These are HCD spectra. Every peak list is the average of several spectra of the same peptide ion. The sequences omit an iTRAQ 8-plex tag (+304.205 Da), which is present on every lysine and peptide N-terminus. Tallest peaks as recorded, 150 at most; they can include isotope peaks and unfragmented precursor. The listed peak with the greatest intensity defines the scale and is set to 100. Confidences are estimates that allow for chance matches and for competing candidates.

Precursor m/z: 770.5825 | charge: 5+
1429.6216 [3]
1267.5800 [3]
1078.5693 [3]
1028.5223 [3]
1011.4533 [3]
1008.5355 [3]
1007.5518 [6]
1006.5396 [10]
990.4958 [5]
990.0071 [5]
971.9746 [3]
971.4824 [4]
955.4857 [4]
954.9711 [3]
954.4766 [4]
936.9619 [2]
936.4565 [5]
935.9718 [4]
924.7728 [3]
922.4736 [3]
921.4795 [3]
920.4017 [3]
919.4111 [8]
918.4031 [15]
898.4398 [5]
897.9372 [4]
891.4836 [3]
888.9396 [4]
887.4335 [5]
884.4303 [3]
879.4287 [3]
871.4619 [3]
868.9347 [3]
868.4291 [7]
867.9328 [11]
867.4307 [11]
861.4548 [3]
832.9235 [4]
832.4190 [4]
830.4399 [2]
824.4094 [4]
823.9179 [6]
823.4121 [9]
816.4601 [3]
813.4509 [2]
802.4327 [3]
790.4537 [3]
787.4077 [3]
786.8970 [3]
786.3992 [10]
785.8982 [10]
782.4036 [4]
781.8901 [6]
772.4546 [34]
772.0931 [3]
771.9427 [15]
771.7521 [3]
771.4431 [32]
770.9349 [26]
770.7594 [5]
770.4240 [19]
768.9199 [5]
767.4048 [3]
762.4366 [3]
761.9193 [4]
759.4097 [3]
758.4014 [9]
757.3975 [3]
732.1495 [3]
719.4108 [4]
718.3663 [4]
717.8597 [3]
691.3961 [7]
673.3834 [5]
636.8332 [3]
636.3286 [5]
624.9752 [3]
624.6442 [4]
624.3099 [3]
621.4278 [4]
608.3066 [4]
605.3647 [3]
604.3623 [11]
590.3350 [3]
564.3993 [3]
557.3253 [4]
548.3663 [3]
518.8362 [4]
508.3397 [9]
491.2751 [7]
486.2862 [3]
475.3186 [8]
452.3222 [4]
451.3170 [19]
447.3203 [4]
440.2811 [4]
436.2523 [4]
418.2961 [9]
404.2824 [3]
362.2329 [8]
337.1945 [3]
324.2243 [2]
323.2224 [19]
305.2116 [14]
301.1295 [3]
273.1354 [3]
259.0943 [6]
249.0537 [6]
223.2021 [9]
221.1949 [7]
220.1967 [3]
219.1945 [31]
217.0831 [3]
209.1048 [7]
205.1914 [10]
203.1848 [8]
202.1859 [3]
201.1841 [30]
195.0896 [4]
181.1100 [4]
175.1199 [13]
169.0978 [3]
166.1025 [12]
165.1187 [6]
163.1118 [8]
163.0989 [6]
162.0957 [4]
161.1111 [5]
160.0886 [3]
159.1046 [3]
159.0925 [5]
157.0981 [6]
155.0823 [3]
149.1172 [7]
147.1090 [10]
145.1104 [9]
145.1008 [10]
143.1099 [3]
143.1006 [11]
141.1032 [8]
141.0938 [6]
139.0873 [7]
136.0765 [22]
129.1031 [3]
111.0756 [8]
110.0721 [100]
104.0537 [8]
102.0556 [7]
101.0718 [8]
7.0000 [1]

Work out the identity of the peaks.
175.12 [y1+ +R]; 918.40 [y7+]; 757.40 [y9++ +YK]; 785.90 [y10++ +G]; 867.43 [y11++ +Y]; 935.97 [y12++ +H]; 624.31 [y12+++]; 971.48 [y13++ +A]; 924.77 [y20+++]; 362.23 [b1+ +G]; 475.32 [b2+ +I]; 604.36 [b3+ +E]; 691.40 [b4+ +S]; 790.45 [b5+ +V]; 1006.54 [b7+ +TD]; 636.33 [b10++ +AHG]; 717.86 [b11++ +Y]; 781.89 [b12++ +Q]; 832.42 [b13++ +T]; 897.94 [b14++ +M]; 954.48 [b15++ +L]; 990.01 [b16++ +A]; 673.38 [b4-H2O+]; 772.45 [b5-H2O+]; 823.41 [b13-H2O++]; 888.94 [b14-H2O++]; 447.32 [a2+]; 181.11 [internal AH-CO]; 195.09 [internal HG]; 209.10 [internal AH]; 217.08 [internal ES]; 273.14 [internal HY-CO]; 301.13 [internal HY]; 816.46 [internal YGYK]; 101.07 [Imm-Q]; 102.06 [Imm-E]; 104.05 [Imm-M]; 110.07 [Imm-H]; 136.08 [Imm-Y]; 305.21 [tag ion]; 111.08 [Imm-H M+1]; 605.36 [b3+ M+1]; 624.64 [y12+++ M+1]; 624.98 [y12+++ M+2]; 636.83 [b10++ M+1]; 718.37 [b11++ M+1]; 782.40 [b12++ M+1]; 786.40 [y10++ M+1]; 786.90 [y10++ M+2]; 787.41 [y10++ M+3]; 823.92 [b13-H2O++ M+1]; 824.41 [b13-H2O++ M+2]; 832.92 [b13++ M+1]; 867.93 [y11++ M+1]; 868.43 [y11++ M+2]; 868.93 [y11++ M+3]; 898.44 [b14++ M+1]; 919.41 [y7+ M+1]; 920.40 [y7+ M+2]; 954.97 [b15++ M+1]; 955.49 [b15++ M+2]; 971.97 [y13++ M+1]; 990.50 [b16++ M+1]; 1007.55 [b7+ M+1]

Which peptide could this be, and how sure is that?
1. GIESVTDAHGYQTMLAHYGYKPEMEQER - confident

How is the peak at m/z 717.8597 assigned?
m/z 717.8597 corresponds to b11++, i.e. the first 11 residues (GIESVTDAHGY), charge 2+.

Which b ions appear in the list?
b1, b2, b3, b4, b5, b7, b10, b11, b12, b13, b14, b15 and b16.